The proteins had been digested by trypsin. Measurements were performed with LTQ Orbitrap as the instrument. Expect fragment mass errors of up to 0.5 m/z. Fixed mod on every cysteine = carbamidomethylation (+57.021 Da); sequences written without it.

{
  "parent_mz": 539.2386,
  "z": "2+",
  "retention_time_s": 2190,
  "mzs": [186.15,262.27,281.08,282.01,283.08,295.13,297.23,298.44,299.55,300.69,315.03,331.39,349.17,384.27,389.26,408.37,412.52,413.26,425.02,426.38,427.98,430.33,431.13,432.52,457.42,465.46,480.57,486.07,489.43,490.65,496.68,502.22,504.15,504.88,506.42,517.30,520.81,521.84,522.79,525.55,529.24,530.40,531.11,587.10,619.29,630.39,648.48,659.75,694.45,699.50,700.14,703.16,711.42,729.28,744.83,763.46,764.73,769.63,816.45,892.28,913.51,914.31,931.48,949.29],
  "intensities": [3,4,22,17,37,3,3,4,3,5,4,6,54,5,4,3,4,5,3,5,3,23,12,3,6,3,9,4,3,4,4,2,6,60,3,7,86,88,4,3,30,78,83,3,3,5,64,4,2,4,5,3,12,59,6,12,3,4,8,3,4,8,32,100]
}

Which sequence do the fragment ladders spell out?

Precursor (2+) at m/z 539.2386: neutral mass 1076.463 Da.

y ions in order from the C-terminus, measured from water plus a proton (19.018):
y2 262.27: +243.25 = tentatively D + K/Q, or E + N, or G + W, or R + S, order unknown
y3 349.17: +86.90 = S
y 648.48: +299.31 = tentatively L/I + W, order unknown
y 763.46: +114.98 = D
y 949.29: +185.83 = tentatively W, or A + D, or E + G, or S + V, order unknown
From the final y ion to the full peptide (MH+): 128.18 = K/Q

Here is the b series, read from the N-terminus and starting from a proton (1.007):
b2 186.15: +185.14 = tentatively A + N, or G + K/Q, order unknown
b4 430.33: +244.18 = tentatively D + E, or F + P, or L/I + M, or M(+15.99) + P, order unknown
b5 517.30: +86.97 = S
b7 729.28: +211.98 = tentatively D + P, or L/I + V, order unknown
b8 816.45: +87.17 = S
b9 931.48: +115.03 = D
The whole peptide (MH+ - H2O) lies 127.98 above the last b ion, matching K/Q

The complement of y 949.29 lies 56.96 from b 186.15: G
The complement of y 763.46 lies 128.87 from b 186.15: E

So far the sequence reads (K/Q)GEDS[211.98 Da]SD(K/Q), with masses in place of the unread parts.

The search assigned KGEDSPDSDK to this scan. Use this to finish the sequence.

211.98 Da is PD, whose residues add up to 212.080.
The whole peptide comes to 1076.462 Da, against 1076.463 measured.

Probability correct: 0.99
Peak assignments:
| m/z | ion |
|---|---|
| 186.15 | b(2) |
| 262.27 | y(2) |
| 281.08 | y(5)²⁺ |
| 297.23 | b(3)-H2O |
| 349.17 | y(3) |
| 413.26 | b(4)-NH3 |
| 430.33 | b(4) |
| 517.30 | b(5) |
| 530.40 | parent-H2O²⁺ |
| 630.39 | y(6)-H2O |
| 648.48 | y(6) |
| 711.42 | b(7)-H2O |
| 729.28 | b(7) |
| 763.46 | y(7) |
| 816.45 | b(8) |
| 913.51 | b(9)-H2O |
| 931.48 | b(9) |
| 949.29 | y(9) |